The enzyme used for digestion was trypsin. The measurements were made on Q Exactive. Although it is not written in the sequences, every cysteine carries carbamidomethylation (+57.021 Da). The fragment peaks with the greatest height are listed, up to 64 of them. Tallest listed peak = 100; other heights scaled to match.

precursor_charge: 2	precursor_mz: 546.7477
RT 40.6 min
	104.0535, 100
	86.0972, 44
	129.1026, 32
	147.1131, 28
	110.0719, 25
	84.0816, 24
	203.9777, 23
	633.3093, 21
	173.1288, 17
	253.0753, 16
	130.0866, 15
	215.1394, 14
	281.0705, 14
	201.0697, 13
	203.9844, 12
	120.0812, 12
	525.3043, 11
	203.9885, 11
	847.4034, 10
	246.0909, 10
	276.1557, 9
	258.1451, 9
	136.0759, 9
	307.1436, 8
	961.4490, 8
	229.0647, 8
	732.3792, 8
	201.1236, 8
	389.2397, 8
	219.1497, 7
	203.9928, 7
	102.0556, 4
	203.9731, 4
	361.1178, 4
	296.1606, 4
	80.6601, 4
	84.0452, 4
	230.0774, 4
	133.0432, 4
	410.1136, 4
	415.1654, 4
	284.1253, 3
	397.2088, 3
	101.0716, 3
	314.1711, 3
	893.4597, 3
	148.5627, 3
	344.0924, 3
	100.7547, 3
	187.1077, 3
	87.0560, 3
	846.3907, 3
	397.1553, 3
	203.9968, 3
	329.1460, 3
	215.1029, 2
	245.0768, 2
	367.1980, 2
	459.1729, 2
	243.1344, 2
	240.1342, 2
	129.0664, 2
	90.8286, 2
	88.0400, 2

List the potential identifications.
1. MNDVEDIEK | confident, 99%

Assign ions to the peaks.
84.0452: imm. E-H2O | 84.0816: imm. K-NH3 | 86.0972: imm. L/I | 87.0560: imm. N | 88.0400: imm. D | 102.0556: imm. E | 104.0535: imm. M | 129.1026: y1-H2O+ | 130.0866: y1-NH3+ | 147.1131: y1+ | 187.1077: int DV-CO | 215.1029: int DV | 215.1394: int IE-CO | 229.0647: b2-NH3+ | 230.0774: int ND | 243.1344: int IE | 245.0768: int ED | 246.0909: b2+ | 258.1451: y2-H2O+ | 276.1557: y2+ | 329.1460: int NDV | 344.0924: b3-NH3+ | 361.1178: b3+ | 389.2397: y3+ | 459.1729: int DVED | 633.3093: y5+ | 732.3792: y6+ | 847.4034: y7+ | 961.4490: y8+

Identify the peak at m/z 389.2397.
That peak, m/z 389.2397, is y3+: the last 3 residues (IEK), charge 1+.

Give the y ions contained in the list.
y1, y2, y3, y5, y6, y7 and y8.

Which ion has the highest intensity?
That peak, m/z 104.0535, is imm. M: the immonium ion of methionine.

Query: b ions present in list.
b2 and b3.